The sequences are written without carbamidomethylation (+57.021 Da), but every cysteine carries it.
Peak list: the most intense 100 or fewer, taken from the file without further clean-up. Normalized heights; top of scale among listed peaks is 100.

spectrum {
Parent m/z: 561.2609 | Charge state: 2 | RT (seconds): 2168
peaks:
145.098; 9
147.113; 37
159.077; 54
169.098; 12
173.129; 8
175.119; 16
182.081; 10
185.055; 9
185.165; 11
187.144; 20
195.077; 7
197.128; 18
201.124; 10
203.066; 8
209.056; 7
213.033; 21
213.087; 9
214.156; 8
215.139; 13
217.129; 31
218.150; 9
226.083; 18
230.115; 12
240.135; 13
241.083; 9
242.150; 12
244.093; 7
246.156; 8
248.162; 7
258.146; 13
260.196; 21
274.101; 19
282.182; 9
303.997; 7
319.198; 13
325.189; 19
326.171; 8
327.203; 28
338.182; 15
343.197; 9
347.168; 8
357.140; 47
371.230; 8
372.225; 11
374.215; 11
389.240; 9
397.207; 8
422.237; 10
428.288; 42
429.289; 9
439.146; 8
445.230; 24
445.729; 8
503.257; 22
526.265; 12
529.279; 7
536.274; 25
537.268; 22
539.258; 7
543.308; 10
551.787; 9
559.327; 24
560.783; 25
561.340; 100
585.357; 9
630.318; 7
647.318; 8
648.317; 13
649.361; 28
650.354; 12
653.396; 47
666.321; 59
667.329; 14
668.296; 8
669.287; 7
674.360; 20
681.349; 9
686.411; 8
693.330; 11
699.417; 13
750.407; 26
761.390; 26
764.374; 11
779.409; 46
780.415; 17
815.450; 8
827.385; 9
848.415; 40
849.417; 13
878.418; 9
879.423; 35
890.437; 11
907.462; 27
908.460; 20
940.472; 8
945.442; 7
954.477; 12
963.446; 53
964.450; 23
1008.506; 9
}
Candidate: SADSSDMPALK (prob. 0.99)
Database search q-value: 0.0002
Residues the ladder does not order: S1-A2, P8-A9
Peak identities: 147.113 y1+ +K | 260.196 y2+ +L | 428.288 y4+ +PA | 559.327 y5+ +M | 674.360 y6+ +D | 761.390 y7+ +S | 848.415 y8+ +S | 963.446 y9+ +D | 159.077 b2+ +SA | 274.101 b3+ +D | 945.442 y9-H2O+ | 282.182 int(PAL) | 429.289 y4+ isotope | 849.417 y8+ isotope | 964.450 y9+ isotope
Another precursor seems to contribute: LTQLYEQAR, charge 2, m/z 561.30; its peaks: 175.119 y1+ | 215.139 b2+ | 246.156 y2+ | 343.197 b3+ | 374.215 y3+ | 503.257 y4+ | 666.321 y5+ | 779.409 y6+ | 907.462 y7+ | 1008.506 y8+

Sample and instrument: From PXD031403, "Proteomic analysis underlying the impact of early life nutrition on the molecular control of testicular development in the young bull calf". Material from Bos taurus was analysed. Sample details: material: testes parenchyma. Protein cleavage by trypsin. Instrument: Q Exactive; fragmentation: HCD.